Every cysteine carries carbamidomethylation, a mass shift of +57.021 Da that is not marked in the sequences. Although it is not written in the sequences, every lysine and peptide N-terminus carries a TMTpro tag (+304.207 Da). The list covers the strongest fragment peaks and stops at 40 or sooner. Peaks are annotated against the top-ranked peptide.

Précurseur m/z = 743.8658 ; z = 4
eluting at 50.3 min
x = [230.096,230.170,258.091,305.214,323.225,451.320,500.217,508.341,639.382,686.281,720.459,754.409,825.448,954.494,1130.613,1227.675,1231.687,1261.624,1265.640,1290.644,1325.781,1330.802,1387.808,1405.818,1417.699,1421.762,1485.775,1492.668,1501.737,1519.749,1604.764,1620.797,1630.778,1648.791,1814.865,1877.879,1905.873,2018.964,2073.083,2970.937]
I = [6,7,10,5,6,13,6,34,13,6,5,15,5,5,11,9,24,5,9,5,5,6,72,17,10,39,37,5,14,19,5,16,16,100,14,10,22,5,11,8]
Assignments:
b12	1648.791
y2	508.341
b14	1905.873
b11	1519.749
a12	1620.797
b12-H2O	1630.778
y4	754.409
b11-H2O	1501.737
y3	639.382
y1	451.320
b8	1130.613
PC internal	258.091
a14	1877.879
PCLEAD internal	686.281
EPCL internal	500.217
PC-CO internal	230.096
y5	825.448
b9	1290.644
y6	954.494
b15	2018.964
cleaved tag	305.214
Candidates:
* SPSRPVSDCQTEPCLEADMGK [confident, 99%]
Formula: C110[13C]14H204N30[15N]4O43S3; Precursor error: +0.2 ppm; Explained intensity: 53%; Bonds covered: 11 of 20; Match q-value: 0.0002; Protein's organism: Rattus norvegicus; Observed mass: 2971.434 Da; Residues whose order the peaks leave open: S1-D8, Q10-T11, P13-C14

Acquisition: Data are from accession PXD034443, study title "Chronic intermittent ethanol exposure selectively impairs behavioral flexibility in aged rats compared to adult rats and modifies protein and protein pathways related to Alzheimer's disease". Origin (species): Rattus norvegicus. Experimental condition: material: hippocampus; time: young adult (8 weeks old at start); tmt mix: ethanol gavage and water gavage rats; fraction: 16. The proteins were cleaved with trypsin. Instrument used: Q Exactive HF.